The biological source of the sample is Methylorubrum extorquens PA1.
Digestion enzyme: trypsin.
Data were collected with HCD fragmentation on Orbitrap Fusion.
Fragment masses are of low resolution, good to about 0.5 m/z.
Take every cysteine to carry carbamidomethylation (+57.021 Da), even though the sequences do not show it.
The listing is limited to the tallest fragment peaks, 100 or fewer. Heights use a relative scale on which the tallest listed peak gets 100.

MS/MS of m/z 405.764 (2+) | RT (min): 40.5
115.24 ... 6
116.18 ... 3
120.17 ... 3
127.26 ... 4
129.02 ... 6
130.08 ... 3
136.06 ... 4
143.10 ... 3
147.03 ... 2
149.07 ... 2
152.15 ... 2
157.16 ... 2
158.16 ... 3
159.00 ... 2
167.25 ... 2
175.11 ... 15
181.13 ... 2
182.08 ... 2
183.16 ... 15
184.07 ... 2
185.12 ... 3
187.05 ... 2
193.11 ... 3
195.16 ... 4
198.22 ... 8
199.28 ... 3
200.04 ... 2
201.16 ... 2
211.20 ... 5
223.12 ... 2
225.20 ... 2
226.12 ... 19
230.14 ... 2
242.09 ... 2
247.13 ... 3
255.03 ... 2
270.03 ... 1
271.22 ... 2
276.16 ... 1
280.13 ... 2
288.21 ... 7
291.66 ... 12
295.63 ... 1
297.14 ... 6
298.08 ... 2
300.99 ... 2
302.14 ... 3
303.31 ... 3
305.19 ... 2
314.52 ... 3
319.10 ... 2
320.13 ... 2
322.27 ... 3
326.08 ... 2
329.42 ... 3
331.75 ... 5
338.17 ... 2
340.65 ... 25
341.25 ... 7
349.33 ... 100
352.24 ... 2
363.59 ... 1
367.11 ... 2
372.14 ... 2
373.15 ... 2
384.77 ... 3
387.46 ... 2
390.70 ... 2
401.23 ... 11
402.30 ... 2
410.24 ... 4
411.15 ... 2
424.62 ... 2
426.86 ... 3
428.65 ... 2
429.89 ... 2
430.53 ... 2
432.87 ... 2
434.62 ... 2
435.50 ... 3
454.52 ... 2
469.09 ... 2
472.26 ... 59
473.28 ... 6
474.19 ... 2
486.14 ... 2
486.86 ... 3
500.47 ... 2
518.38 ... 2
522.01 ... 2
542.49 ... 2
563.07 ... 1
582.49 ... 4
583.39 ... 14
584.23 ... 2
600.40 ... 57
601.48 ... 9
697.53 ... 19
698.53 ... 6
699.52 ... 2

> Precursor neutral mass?
Result 809.513 Da; calc: (m/z − 1.00728) × 2.

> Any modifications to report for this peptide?
No reportable modification.

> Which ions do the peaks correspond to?
175.11 → y1 +R
288.21 → y2 +I
401.23 → y3 +L
472.26 → y4 +A
600.40 → y5 +Q
697.53 → y6 +P
349.33 → y6^2
211.20 → b2 +LP
410.24 → b4 +QA
583.39 → y5-NH3
193.11 → b2-H2O
322.27 → b3-NH3
183.16 → a2
402.30 → y3+i
473.28 → y4+i
584.23 → y5-NH3+i
601.48 → y5+i
698.53 → y6+i

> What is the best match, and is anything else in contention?
LPQALIR
Match probability: 99%

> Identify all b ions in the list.
b2 and b4.